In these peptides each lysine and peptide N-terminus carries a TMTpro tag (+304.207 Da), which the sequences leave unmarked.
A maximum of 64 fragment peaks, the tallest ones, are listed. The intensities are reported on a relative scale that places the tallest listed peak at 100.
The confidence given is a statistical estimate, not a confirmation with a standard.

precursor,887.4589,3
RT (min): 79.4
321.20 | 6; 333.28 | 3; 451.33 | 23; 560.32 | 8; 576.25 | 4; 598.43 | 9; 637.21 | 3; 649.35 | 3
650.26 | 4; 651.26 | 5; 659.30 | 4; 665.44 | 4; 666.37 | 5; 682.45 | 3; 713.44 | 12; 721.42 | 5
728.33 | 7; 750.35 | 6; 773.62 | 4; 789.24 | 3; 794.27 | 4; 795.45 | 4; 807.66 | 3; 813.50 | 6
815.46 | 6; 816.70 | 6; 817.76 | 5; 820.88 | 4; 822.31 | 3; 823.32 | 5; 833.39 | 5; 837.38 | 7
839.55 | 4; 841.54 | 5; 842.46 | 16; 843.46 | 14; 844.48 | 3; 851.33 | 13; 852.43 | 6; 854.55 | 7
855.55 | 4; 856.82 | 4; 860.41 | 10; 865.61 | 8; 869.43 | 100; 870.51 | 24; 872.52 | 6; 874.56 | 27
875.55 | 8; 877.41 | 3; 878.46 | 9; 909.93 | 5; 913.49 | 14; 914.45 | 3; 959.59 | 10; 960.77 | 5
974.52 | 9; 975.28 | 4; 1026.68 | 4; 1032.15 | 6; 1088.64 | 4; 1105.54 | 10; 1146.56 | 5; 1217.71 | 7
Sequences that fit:
#1 AEAGNIVEESDSQLAEDFK (high, 99%)
Chemical formula: C102[13C]14H184N24[15N]4O42; Calculated mass: 2659.3474 Da; Precursor mass error: +2.8 ppm; Backbone bonds with an ion: 11 of 18; Measured neutral mass: 2659.355 Da; Order not fixed by the main ion series: A1-A3, G4-I6, S10-Q13
Ions assigned:
b14^2 874.56
y1 451.33
y4 842.46
y5 913.49
y12^2 851.33
y3 713.44
b18^2 1105.54
b6 860.41
b7 959.59
y2 598.43
b16^2 974.52
b14-18^2 865.61
b9 1217.71
b17^2 1032.15
b15^2 909.93
b7 iso1 960.77
y6 1026.68
b8 1088.64
b3 576.25
y5 iso1 914.45

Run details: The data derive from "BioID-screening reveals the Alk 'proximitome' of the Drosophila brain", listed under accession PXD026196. Biological source: Drosophila melanogaster. The study maps proteins in proximity to the receptor tyrosine kinase Alk in the Drosophila larval brain by in vivo proximity labelling with BirA*, TurboID and miniTurbo fused to endogenous Alk via CRISPR/Cas9 knock-in. Biotinylated proteins were enriched on streptavidin and quantified by multiplexed TMTpro LC-MS/MS against control brains. The sample: material: larval brain; extract: streptavidin pull-down of biotinylated proteins. The digesting enzyme was trypsin. Fragmentation: CID; instrument: Orbitrap Fusion Lumos. MS2 resolution: low (0.5 m/z tolerance).